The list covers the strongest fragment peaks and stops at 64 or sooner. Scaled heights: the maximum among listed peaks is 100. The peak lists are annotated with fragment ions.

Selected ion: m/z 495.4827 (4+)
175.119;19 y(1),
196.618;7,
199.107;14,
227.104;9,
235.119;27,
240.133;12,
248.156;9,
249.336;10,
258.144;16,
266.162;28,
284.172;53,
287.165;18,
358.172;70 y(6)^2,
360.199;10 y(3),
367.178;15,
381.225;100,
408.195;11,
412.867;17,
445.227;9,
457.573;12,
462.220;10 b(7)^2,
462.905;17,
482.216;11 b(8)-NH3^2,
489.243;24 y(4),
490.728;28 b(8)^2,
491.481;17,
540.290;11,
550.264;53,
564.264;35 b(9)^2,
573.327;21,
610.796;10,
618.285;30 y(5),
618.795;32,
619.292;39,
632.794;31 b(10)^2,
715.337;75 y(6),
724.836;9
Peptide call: RRPESC[Carbamidomethyl]HGFHPEENAR
Confidence: 99%
Could also be: nothing close
Monoisotopic mass: 1977.8976 Da
Intensity explained: 37%
Source protein: Voltage-dependent calcium channel subunit alpha-2/delta-3 (Cacna2d3, Q9Z1L5)
Position in protein: 1050-1065
Order taken from the database: R1-H7, N14-A15

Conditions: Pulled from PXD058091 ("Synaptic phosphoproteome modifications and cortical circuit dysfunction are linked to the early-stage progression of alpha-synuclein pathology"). Biological source: Mus musculus. Recorded for this sample: strain: C57; material: sensorimotor cortex homogenate; treatment: alpha-synuclein preformed fibrils; time: 3 months post-injection; extract: phosphopeptide enrichment (PolyMAC). Digestion protease: trypsin. Spectra were recorded on Orbitrap Fusion Lumos using HCD fragmentation.